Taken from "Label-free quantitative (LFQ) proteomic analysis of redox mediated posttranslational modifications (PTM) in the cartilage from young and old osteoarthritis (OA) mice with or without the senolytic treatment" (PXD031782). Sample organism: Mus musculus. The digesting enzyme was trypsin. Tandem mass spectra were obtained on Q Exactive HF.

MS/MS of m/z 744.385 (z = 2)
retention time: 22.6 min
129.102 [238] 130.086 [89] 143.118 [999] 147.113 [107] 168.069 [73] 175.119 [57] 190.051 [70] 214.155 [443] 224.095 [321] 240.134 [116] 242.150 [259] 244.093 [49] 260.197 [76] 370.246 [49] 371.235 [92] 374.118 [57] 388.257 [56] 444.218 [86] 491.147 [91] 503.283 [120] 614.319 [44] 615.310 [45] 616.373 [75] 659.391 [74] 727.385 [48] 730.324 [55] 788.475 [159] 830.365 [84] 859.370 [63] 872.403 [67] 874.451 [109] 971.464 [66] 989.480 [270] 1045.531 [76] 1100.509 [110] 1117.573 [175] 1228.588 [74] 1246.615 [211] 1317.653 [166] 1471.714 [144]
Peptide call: (+57.02)-IAEKDEEIDQLK
Chance of being right: 85%
Runners-up: anything else (15%)
Monoisotopic mass: 1486.7515 Da
Matched intensity: 69%
Observed mass: 1486.755 Da
Residues the ladder does not order: none
Assigned peaks: y1-H2O = 129.102; y1-NH3 = 130.086; a1 = 143.118; y1 = 147.113; a2 = 214.155; b2 = 242.150; internal DQ = 244.093; y2 = 260.197; y3-H2O = 370.246; internal DEE = 374.118; y3 = 388.257; y4 = 503.283; b5 = 614.319; y5 = 616.373; b7 = 872.403; y7 = 874.451; y8-H2O = 971.464; y8 = 989.480; b9 = 1100.509; y9 = 1117.573; y10 = 1246.615; y11 = 1317.653